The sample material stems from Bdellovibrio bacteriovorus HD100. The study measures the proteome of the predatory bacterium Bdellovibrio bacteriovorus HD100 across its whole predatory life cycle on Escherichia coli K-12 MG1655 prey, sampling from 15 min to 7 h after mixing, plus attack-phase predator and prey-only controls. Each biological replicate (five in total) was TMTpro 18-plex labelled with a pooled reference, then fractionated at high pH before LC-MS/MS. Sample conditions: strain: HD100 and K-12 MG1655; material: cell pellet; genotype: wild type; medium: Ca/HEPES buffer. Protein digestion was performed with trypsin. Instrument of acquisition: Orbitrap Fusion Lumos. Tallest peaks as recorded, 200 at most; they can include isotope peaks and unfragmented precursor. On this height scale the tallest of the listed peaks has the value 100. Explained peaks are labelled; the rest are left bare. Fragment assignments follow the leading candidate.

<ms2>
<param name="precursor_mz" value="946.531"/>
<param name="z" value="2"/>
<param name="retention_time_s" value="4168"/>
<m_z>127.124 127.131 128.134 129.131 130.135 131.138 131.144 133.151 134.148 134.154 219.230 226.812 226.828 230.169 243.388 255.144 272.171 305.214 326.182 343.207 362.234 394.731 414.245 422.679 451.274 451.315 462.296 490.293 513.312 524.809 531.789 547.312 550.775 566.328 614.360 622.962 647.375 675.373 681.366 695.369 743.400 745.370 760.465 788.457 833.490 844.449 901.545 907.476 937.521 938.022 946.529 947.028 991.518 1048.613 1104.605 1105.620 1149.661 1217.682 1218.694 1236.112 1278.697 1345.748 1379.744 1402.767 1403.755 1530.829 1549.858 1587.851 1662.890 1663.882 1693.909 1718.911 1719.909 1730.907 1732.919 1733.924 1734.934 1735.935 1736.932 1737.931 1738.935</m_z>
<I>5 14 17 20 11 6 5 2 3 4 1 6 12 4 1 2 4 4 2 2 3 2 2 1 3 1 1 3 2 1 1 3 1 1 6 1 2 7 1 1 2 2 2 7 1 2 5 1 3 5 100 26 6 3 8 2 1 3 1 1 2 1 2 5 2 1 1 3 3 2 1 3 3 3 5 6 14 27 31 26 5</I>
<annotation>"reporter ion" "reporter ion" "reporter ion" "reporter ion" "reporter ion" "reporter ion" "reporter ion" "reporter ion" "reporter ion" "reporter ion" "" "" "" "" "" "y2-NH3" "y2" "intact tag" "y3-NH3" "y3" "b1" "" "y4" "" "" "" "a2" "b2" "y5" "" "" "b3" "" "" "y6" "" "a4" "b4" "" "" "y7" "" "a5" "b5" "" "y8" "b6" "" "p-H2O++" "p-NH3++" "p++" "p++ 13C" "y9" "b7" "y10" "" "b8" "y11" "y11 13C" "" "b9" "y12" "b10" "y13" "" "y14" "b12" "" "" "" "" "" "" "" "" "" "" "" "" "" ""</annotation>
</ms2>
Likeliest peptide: [+304.2071]-GQGQILFTETVAAPR
Conf.: 99%
Mods: a TMTpro tag on the N-terminus; Theoretical neutral mass: 1891.0488 Da; Cleavages seen: 13 of 14; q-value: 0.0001; Taxon: Bdellovibrio bacteriovorus; Residues whose order the peaks leave open: P14-R15